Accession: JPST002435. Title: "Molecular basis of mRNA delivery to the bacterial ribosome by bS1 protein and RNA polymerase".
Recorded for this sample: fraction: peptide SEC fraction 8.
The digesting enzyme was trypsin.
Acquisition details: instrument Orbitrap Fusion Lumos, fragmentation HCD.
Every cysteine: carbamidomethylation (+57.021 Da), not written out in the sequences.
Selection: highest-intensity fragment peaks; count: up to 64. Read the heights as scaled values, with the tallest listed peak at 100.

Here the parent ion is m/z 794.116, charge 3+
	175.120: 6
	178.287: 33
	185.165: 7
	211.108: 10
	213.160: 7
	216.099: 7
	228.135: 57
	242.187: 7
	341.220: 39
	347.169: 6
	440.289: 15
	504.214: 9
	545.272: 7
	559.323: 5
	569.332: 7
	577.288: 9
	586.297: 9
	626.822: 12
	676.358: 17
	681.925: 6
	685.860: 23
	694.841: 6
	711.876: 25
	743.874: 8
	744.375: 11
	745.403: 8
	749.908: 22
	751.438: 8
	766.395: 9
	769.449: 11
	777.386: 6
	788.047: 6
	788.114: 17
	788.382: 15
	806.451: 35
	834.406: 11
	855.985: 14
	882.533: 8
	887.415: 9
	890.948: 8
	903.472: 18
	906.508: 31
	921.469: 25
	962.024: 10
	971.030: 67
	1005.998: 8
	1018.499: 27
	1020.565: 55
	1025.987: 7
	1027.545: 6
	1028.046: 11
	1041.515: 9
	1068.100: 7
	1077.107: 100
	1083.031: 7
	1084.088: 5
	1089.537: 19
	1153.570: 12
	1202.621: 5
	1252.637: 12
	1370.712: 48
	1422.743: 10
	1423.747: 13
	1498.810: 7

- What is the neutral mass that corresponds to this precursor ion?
  2379.326 Da, found by subtracting 1.00728 from the m/z and multiplying the difference by 3.

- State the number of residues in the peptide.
  Number of residues: 22.

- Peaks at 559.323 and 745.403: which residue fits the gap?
  The spacing of 186.080 matches tryptophan (W), whose residue mass is 186.079.

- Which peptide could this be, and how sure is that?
    VQLVETVIKPALAN(+0.98)GTWVIGDR [99%]

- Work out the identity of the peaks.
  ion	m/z
y1	175.120
internal LV-CO	185.165
b2-NH3	211.108
internal LV	213.160
b2	228.135
internal IK	242.187
b3	341.220
y3	347.169
b4	440.289
y10^2	545.272
y5	559.323
b5	569.332
b13^2	681.925
y13^2	685.860
y6	745.403
y14^2	749.908
b7-H2O	751.438
b7	769.449
p-H2O^3	788.114
y15^2	806.451
y16^2	855.985
b8	882.533
y8	903.472
y17^2	906.508
y18-H2O^2	962.024
y18^2	971.030
y9	1018.499
y19^2	1020.565
y20-H2O^2	1068.100
y20^2	1077.107
y10	1089.537
y11	1202.621
y13	1370.712
y14	1498.810

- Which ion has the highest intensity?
  m/z 1077.107 is identified as y20^2, representing the last 20 residues (LVETVIKPALANGTWVIGDR), charge 2+.

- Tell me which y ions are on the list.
  y1, y3, y5, y6, y8, y9, y10, y11, y13, y14, y15, y16, y17, y18, y19 and y20.

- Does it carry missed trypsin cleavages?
  None were missed.

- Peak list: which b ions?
  b2, b3, b4, b5, b7, b8 and b13.